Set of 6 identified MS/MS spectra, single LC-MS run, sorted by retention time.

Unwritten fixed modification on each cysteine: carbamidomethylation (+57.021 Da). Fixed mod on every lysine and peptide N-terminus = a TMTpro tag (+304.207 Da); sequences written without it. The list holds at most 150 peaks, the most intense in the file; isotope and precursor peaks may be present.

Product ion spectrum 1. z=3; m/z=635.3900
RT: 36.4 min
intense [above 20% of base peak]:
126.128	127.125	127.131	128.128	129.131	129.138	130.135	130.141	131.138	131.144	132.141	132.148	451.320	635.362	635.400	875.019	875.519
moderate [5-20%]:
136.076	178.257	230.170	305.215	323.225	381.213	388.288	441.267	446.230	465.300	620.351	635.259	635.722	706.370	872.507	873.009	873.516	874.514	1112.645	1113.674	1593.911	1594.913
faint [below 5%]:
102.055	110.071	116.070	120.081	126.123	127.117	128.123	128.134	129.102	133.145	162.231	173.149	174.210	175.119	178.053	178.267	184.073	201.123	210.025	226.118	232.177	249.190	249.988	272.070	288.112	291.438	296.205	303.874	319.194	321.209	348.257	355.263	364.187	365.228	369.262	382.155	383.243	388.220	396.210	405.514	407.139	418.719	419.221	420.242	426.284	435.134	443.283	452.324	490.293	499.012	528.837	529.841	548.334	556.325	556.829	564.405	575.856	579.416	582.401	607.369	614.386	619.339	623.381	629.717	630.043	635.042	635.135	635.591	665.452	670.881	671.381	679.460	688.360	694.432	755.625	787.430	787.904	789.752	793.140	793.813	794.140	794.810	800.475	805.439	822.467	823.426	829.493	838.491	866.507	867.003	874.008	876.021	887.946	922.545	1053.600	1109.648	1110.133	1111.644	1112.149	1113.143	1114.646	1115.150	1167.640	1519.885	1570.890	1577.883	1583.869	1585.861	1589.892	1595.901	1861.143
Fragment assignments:
- 451.320: y1 +K
- 564.405: y2 +I
- 665.452: y3 +T
- 922.545: y5 +EQ
- 1053.600: y6 +M
- 1167.640: y7 +N
- 369.262: b1++ +K
- 426.284: b2++ +N
- 1111.644: b4 +ME
- 556.325: b4++
- 620.351: b5++ +Q
- 670.881: b6++ +T
- 629.717: prec-NH3+++
- 102.055: immonium E
- 305.215: cleaved tag
- 126.123: reporter ion
- 126.128: reporter ion
- 127.125: reporter ion
- 127.131: reporter ion
- 128.123: reporter ion
- 128.128: reporter ion
- 128.134: reporter ion
- 129.131: reporter ion
- 129.138: reporter ion
- 130.135: reporter ion
- 130.141: reporter ion
- 131.138: reporter ion
- 131.144: reporter ion
- 132.141: reporter ion
- 132.148: reporter ion
- 133.145: reporter ion
- 452.324: y1 iso1
- 556.829: b4++ iso1
- 671.381: b6++ iso1
Assignment: KNMEQTIK
Chance of being right: 0.99

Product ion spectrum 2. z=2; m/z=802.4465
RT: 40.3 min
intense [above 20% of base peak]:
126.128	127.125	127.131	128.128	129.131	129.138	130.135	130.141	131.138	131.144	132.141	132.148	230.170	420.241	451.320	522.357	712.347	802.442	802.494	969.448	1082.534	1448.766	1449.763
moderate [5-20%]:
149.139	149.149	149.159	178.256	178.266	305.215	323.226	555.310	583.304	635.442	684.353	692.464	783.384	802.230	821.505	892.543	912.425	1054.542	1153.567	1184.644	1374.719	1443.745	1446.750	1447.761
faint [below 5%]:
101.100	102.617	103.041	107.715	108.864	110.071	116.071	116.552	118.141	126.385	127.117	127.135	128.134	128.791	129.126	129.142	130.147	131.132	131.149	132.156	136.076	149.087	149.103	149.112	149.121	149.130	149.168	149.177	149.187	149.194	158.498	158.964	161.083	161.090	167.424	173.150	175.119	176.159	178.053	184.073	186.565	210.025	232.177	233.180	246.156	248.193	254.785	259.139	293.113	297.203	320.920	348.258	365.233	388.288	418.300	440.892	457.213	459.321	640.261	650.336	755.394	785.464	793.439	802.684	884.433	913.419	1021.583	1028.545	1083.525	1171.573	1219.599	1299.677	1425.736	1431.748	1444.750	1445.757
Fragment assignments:
- 451.320: y1 +K
- 522.357: y2 +A
- 635.442: y3 +I
- 692.464: y4 +G
- 821.505: y5 +E
- 892.543: y6 +A
- 1021.583: y7 +E
- 1184.644: y8 +Y
- 420.241: b1 +D
- 583.304: b2 +Y
- 712.347: b3 +E
- 783.384: b4 +A
- 912.425: b5 +E
- 969.448: b6 +G
- 1082.534: b7 +I
- 1153.567: b8 +A
- 555.310: a2
- 684.353: a3
- 755.394: a4
- 884.433: a5
- 1054.542: a7
- 793.439: prec-H2O++
- 802.442: prec++
- 293.113: YE internal
- 136.076: immonium Y
- 305.215: cleaved tag
- 126.128: reporter ion
- 127.125: reporter ion
- 127.131: reporter ion
- 127.135: reporter ion
- 128.128: reporter ion
- 128.134: reporter ion
- 129.126: reporter ion
- 129.131: reporter ion
- 129.138: reporter ion
- 129.142: reporter ion
- 130.135: reporter ion
- 130.141: reporter ion
- 130.147: reporter ion
- 131.132: reporter ion
- 131.138: reporter ion
- 131.144: reporter ion
- 131.149: reporter ion
- 132.141: reporter ion
- 132.148: reporter ion
Assignment: DYEAEGIAK
Chance of being right: 0.99

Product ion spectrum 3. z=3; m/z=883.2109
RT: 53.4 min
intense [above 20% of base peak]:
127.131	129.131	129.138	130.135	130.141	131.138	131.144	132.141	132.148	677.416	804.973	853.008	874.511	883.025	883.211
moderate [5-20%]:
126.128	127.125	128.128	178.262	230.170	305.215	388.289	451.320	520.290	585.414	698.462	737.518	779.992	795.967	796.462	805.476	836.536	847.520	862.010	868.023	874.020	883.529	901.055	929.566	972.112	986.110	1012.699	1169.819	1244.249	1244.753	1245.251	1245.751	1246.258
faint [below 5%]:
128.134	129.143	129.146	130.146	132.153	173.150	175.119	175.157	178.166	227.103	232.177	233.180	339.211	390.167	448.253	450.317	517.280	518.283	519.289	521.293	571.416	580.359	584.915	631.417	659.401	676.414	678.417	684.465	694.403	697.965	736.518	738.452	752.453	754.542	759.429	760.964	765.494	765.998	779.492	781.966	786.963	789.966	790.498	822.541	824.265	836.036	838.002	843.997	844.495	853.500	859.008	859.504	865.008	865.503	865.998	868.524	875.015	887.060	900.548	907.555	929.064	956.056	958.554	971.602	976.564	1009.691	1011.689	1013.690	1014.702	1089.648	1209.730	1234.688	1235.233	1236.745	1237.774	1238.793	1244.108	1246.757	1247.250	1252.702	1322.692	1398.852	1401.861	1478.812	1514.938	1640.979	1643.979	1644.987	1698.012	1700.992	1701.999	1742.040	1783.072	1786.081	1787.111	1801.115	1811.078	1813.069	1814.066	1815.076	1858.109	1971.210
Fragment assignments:
- 451.320: y1 +K
- 580.359: y2 +E
- 677.416: y3 +P
- 339.211: y3++
- 790.498: y4 +L
- 847.520: y5 +G
- 976.564: y6 +E
- 1089.648: y7 +L
- 1252.702: y8 +Y
- 1478.812: y10 +PE
- 956.056: y11++ +K
- 737.518: b1 +K
- 1169.819: b2 +K
- 585.414: b2++
- 698.462: b4++ +PE
- 779.992: b5++ +Y
- 836.536: b6++ +L
- 1801.115: b7 +E
- 901.055: b7++
- 929.566: b8++ +G
- 1971.210: b9 +L
- 986.110: b9++
- 659.401: y3-H2O
- 958.554: y6-H2O
- 883.211: prec+++
- 390.167: PEY internal
- 305.215: cleaved tag
- 126.128: reporter ion
- 127.125: reporter ion
- 127.131: reporter ion
- 128.128: reporter ion
- 128.134: reporter ion
- 129.131: reporter ion
- 129.138: reporter ion
- 129.143: reporter ion
- 130.135: reporter ion
- 130.141: reporter ion
- 130.146: reporter ion
- 131.138: reporter ion
- 131.144: reporter ion
- 132.141: reporter ion
- 132.148: reporter ion
- 132.153: reporter ion
- 678.417: y3 iso1
Assignment: KKPEYLEGLPEK
Chance of being right: 0.99

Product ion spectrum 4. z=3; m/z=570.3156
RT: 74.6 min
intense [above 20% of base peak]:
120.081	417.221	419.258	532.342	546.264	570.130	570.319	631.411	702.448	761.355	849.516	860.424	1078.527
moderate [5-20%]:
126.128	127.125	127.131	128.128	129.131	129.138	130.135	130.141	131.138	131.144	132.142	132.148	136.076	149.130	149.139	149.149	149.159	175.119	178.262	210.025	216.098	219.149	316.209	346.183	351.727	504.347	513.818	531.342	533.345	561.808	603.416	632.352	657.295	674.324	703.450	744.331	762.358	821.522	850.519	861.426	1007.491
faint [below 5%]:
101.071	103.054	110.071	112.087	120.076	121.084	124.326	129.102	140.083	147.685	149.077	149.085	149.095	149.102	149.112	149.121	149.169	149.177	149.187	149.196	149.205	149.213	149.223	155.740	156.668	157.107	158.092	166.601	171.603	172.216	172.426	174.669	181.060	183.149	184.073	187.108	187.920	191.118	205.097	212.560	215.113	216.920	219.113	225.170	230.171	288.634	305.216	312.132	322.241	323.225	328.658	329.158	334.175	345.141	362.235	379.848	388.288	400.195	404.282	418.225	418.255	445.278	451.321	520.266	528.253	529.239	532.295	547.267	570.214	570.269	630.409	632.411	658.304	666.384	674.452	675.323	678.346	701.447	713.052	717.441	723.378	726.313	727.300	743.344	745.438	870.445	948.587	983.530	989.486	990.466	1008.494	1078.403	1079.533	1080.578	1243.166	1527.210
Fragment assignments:
- 175.119: y1 +R
- 346.183: y3 +GN
- 417.221: y4 +A
- 546.264: y5 +E
- 674.324: y6 +Q
- 761.355: y7 +S
- 860.424: y8 +V
- 1007.491: y9 +F
- 1078.527: y10 +A
- 419.258: b1 +N
- 532.342: b2 +L
- 631.411: b3 +V
- 702.448: b4 +A
- 849.516: b5 +F
- 948.587: b6 +V
- 157.107: y1-H2O
- 158.092: y1-NH3
- 329.158: y3-NH3
- 400.195: y4-NH3
- 528.253: y5-H2O
- 529.239: y5-NH3
- 657.295: y6-NH3
- 328.658: y6-H2O++
- 743.344: y7-H2O
- 744.331: y7-NH3
- 989.486: y9-H2O
- 990.466: y9-NH3
- 504.347: a2
- 603.416: a3
- 674.452: a4
- 821.522: a5
- 570.319: prec+++
- 187.108: VS internal
- 191.118: AF-CO internal
- 216.098: SQ internal
- 219.113: AF internal
- 334.175: FVS internal
- 345.141: SQE internal
- 101.071: immonium Q
- 112.087: immonium R-NH3
- 120.081: immonium F
- 305.216: cleaved tag
- 126.128: reporter ion
- 127.125: reporter ion
- 127.131: reporter ion
- 128.128: reporter ion
- 129.131: reporter ion
- 129.138: reporter ion
- 130.135: reporter ion
- 130.141: reporter ion
- 131.138: reporter ion
- 131.144: reporter ion
- 132.142: reporter ion
- 132.148: reporter ion
- 121.084: immonium F iso1
- 418.225: y4 iso1
- 533.345: b2 iso1
- 547.267: y5 iso1
- 632.411: b3 iso1
- 658.304: y6-NH3 iso1
- 675.323: y6 iso1
- 703.450: b4 iso1
- 762.358: y7 iso1
- 850.519: b5 iso1
- 861.426: y8 iso1
- 1008.494: y9 iso1
- 1079.533: y10 iso1
Assignment: NLVAFVSQEAGNR
Chance of being right: 0.99

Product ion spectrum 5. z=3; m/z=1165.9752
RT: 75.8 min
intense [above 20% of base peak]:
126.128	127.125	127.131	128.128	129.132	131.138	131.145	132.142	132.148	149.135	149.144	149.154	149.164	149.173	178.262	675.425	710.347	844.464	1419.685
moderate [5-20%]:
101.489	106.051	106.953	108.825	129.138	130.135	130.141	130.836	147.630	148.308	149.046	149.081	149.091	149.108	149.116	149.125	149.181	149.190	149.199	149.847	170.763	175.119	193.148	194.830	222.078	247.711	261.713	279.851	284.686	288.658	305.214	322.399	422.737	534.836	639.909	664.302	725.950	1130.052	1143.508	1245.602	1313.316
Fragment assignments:
- 175.119: y1 +R
- 844.464: y7
- 422.737: y7++
- 1419.685: y12
- 710.347: y12++
- 534.836: b4++
- 639.909: b6++ +PL
- 675.425: b7++ +A
- 725.950: b8++ +T
- 305.214: cleaved tag
- 126.128: reporter ion
- 127.125: reporter ion
- 127.131: reporter ion
- 128.128: reporter ion
- 129.132: reporter ion
- 129.138: reporter ion
- 130.135: reporter ion
- 130.141: reporter ion
- 131.138: reporter ion
- 131.145: reporter ion
- 132.142: reporter ion
- 132.148: reporter ion
Assignment: YKPAPLATLPSTLDPAEYDVSPETRR
Chance of being right: 0.90

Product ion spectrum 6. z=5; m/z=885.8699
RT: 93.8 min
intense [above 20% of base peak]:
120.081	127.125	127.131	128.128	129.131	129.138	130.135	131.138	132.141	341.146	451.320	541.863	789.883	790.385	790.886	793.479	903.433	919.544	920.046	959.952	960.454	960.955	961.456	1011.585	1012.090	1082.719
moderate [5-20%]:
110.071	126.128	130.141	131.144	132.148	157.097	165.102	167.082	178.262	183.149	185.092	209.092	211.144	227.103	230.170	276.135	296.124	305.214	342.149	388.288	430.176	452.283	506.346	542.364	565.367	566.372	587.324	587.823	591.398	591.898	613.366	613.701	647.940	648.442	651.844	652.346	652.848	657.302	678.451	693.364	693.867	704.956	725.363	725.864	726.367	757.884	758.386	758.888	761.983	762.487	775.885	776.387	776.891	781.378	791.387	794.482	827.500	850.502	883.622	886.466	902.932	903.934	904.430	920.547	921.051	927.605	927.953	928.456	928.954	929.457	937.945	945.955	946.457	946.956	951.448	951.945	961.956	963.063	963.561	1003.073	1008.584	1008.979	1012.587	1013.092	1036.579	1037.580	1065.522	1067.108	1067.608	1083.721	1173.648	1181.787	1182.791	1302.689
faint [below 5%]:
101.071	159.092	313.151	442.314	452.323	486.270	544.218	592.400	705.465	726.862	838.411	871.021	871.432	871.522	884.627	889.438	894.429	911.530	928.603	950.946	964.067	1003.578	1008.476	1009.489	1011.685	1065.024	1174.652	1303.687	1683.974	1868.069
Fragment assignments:
- 451.320: y1 +K
- 883.622: y2 +K
- 442.314: y2++
- 1011.685: y3 +Q
- 506.346: y3++
- 1082.719: y4 +A
- 541.863: y4++
- 1181.787: y5 +V
- 591.398: y5++
- 647.940: y6++ +L
- 704.956: y7++ +N
- 761.983: y8++ +N
- 827.500: y9++ +M
- 871.021: y10++ +S
- 919.544: y11++ +P
- 613.366: y11+++
- 963.063: y12++ +S
- 1011.585: y13++ +P
- 452.283: b1 +F
- 565.367: b2 +I
- 678.451: b3 +L
- 793.479: b4 +D
- 850.502: b5 +G
- 1036.579: b6 +W
- 1173.648: b7 +H
- 587.324: b7++
- 1302.689: b8 +E
- 651.844: b8++
- 725.363: b9++ +M[Oxidation]
- 789.883: b10++ +E
- 838.411: b11++ +P
- 902.932: b12++ +E
- 959.952: b13++ +N
- 1008.476: b14++ +P
- 1065.024: b15++ +L
- 1003.073: y13-NH3++
- 1067.108: y14-NH3++
- 950.946: b13-H2O++
- 951.448: b13-NH3++
- 1008.584: a6
- 157.097: PS-CO internal
- 167.082: PS-H2O internal
- 183.149: PL-CO internal
- 185.092: PS internal
- 209.092: EP-H2O internal
- 211.144: PL internal
- 227.103: EP internal
- 276.135: FQ internal
- 313.151: QPS internal
- 341.146: PEN internal
- 430.176: PSMN internal
- 486.270: PLFQ internal
- 544.218: PSMNN internal
- 657.302: PSMNNL internal
- 101.071: immonium Q
- 110.071: immonium H
- 120.081: immonium F
- 159.092: immonium W
- 305.214: cleaved tag
- 126.128: reporter ion
- 127.125: reporter ion
- 127.131: reporter ion
- 128.128: reporter ion
- 129.131: reporter ion
- 129.138: reporter ion
- 130.135: reporter ion
- 130.141: reporter ion
- 131.138: reporter ion
- 131.144: reporter ion
- 132.141: reporter ion
- 132.148: reporter ion
- 342.149: PEN internal iso1
- 452.323: y1 iso1
- 542.364: y4++ iso1
- 566.372: b2 iso1
- 587.823: b7++ iso1
- 591.898: y5++ iso1
- 592.400: y5++ iso2
- 613.701: y11+++ iso1
- 648.442: y6++ iso1
- 652.346: b8++ iso1
- 652.848: b8++ iso2
- 725.864: b9++ iso1
- 726.367: b9++ iso2
- 726.862: b9++ iso3
- 762.487: y8++ iso1
- 790.385: b10++ iso1
- 790.886: b10++ iso2
- 791.387: b10++ iso3
- 794.482: b4 iso1
- 871.522: y10++ iso1
- 884.627: y2 iso1
- 903.433: b12++ iso1
- 903.934: b12++ iso2
- 904.430: b12++ iso3
- 920.046: y11++ iso1
- 920.547: y11++ iso2
- 921.051: y11++ iso3
- 951.945: b13-NH3++ iso1
- 960.454: b13++ iso1
- 960.955: b13++ iso2
- 961.456: b13++ iso3
- 963.561: y12++ iso1
- 964.067: y12++ iso2
- 1003.578: y13-NH3++ iso1
- 1008.979: b14++ iso1
- 1009.489: b14++ iso2
- 1012.090: y13++ iso1
- 1012.587: y13++ iso2
- 1013.092: y13++ iso3
- 1037.580: b6 iso1
- 1065.522: b15++ iso1
- 1067.608: y14-NH3++ iso1
- 1083.721: y4 iso1
- 1174.652: b7 iso1
- 1182.791: y5 iso1
- 1303.687: b8 iso1
Assignment: FILDGWHEM[Oxidation]EPENPLFQPSPSMNNLVAQKK
Chance of being right: 0.99

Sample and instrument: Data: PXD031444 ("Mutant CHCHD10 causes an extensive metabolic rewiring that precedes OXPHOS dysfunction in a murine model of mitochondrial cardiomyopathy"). Species sampled: Mus musculus. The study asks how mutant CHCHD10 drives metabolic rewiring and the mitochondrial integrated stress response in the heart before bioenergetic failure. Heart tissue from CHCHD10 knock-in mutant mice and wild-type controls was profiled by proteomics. The sample: material: heart. Digestion of the proteins employed trypsin. Acquisition: HCD on Orbitrap Fusion Lumos.